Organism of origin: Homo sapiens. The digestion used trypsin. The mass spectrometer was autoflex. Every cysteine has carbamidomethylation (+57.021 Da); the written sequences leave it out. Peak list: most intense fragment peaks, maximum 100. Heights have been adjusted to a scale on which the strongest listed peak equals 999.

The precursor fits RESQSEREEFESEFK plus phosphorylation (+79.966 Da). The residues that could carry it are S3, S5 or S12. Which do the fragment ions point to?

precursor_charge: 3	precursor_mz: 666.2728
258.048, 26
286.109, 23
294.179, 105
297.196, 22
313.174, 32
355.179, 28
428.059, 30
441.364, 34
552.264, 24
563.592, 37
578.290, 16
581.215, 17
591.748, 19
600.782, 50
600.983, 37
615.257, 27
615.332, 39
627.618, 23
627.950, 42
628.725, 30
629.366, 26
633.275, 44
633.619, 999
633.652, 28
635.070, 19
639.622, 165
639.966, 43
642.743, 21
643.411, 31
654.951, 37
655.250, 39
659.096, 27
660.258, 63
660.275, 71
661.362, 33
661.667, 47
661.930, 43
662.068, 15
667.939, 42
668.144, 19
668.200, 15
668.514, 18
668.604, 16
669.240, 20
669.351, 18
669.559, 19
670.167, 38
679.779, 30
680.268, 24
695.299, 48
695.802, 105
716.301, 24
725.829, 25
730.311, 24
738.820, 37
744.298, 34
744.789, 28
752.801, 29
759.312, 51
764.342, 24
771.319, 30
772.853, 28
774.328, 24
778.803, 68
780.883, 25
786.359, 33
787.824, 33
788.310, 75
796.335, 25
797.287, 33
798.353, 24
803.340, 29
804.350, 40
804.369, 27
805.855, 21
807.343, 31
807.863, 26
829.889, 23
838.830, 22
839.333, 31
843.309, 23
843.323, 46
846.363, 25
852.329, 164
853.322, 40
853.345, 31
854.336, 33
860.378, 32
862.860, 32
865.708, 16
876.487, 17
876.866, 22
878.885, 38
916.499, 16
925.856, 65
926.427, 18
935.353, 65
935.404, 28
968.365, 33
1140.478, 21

The peptide is RES(ph)QSEREEFESEFK; the site is S3. b4 at 581.215 and y12++ at 772.853: consistent with S3, not with S5. A modification at S3 accounts for y9++ at 600.782, b11++ at 744.298 and y6 at 786.359, whereas one at S12 does not.

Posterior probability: 95%
Matched peaks:
633.619 prec-H3PO4+++
852.329 b13++
294.179 y2
660.275 prec-H2O+++
778.803 b12-H2O++
925.856 b14++
600.782 y9++
695.299 b11-H3PO4++
843.323 b13-H2O++
738.820 b12-H3PO4++
744.298 b11++
787.824 b12++
786.359 y6
797.287 b6
807.343 y13-H3PO4++
679.779 b10++
803.340 b13-H3PO4++
355.179 b3-H3PO4
772.853 y12++
764.342 y12-NH3++
876.866 b14-H3PO4++
581.215 b4